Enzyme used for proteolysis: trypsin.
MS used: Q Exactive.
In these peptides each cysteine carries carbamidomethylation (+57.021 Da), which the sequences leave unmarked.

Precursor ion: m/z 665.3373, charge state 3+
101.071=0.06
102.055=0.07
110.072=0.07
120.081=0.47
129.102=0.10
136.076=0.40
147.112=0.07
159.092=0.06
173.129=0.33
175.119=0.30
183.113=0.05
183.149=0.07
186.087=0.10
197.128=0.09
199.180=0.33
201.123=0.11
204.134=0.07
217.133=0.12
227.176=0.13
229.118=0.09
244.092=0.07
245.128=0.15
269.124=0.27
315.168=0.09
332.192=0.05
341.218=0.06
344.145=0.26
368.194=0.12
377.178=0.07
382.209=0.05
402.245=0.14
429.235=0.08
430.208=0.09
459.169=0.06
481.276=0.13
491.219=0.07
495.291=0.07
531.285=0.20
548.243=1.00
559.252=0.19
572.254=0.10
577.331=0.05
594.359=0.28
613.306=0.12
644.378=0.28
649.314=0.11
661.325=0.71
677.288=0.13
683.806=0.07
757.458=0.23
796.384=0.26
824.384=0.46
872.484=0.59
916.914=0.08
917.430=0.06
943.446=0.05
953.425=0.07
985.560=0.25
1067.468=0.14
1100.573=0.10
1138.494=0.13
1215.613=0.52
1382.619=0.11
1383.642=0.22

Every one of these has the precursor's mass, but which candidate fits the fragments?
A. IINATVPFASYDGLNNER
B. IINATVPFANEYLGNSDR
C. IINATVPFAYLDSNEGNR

Answer: B
For the b and y ions, the match counts are 6 for A, 12 for B and 6 for C.

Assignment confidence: firm
Peak assignments:
548.243: y5
661.325: y6
120.081: F immonium
824.384: y7
136.076: Y immonium
173.129: internal-TV-CO
199.180: a2
175.119: y1
594.359: b6-H2O
559.252: internal-PFANE
245.128: internal-PF
1067.468: y9
227.176: b2
1138.494: y10
217.133: internal-PF-CO
1382.619: y12
201.123: internal-TV
186.087: internal-NA
197.128: internal-VP
430.208: internal-PFAN
495.291: b5-H2O
491.219: y4
102.055: E immonium
953.425: y8
377.178: y3
244.092: internal-NE
341.218: b3
183.113: internal-TV-H2O